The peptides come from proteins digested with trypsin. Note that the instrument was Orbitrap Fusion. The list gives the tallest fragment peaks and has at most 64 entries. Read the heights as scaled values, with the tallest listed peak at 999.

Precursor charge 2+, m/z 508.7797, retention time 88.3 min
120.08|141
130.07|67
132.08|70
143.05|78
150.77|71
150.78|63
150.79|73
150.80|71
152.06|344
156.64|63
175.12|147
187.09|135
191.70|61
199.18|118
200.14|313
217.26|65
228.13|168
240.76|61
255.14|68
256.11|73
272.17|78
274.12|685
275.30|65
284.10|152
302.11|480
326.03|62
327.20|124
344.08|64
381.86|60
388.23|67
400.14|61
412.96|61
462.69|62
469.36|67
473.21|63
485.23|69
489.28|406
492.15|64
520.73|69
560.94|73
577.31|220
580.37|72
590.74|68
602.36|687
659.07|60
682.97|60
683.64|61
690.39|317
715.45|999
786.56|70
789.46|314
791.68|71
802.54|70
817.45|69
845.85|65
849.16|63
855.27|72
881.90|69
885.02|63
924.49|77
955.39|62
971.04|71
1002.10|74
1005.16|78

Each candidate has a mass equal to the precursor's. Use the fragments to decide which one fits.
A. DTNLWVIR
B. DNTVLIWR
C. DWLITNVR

Candidate C.

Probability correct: 0.99
Peak assignments:
y1 175.12
y3 388.23
y4 489.28
y5 602.36
y6 715.45
b2 302.11
b2-H2O 284.10
a2 274.12